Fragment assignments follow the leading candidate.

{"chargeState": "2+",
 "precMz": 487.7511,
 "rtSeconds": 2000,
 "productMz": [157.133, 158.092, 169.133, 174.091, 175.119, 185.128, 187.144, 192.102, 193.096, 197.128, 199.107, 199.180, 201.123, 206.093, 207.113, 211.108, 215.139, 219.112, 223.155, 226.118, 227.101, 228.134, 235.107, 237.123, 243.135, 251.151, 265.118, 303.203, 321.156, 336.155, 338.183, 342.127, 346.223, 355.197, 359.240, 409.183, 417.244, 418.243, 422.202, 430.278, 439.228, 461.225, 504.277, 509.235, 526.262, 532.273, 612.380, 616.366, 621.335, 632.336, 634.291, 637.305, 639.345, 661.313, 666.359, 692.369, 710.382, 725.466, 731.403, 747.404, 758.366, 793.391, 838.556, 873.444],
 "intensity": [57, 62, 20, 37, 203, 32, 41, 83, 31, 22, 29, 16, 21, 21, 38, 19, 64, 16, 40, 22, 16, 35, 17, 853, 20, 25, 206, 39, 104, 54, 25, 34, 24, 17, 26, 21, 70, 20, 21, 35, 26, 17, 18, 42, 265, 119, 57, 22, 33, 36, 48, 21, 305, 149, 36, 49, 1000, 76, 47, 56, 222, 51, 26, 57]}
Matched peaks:
175.12 y1 +R
338.18 y2 +Y
439.23 y3 +T
526.26 y4 +S
639.35 y5 +L
710.38 y6 +A
873.44 y7 +Y
265.12 b2 +TY
336.16 b3 +A
158.09 y1-NH3
321.16 y2-NH3
422.20 y3-NH3
509.24 y4-NH3
621.34 y5-H2O
692.37 y6-H2O
237.12 a2
157.13 AL-CO internal
185.13 AL internal
201.12 LS internal
207.11 YA-CO internal
235.11 YA internal
Proposed peptides:
1. TYALSTYR (prob. 99%)
Molecular formula: C44H67N11O14
Monoisotopic mass: 973.4869 Da
Cleavages seen: 7 of 7
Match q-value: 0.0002
Order taken from the database: none

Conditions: Sample details: organism: Carassius carassius. Enzyme: trypsin. Instrument for these spectra: Q Exactive.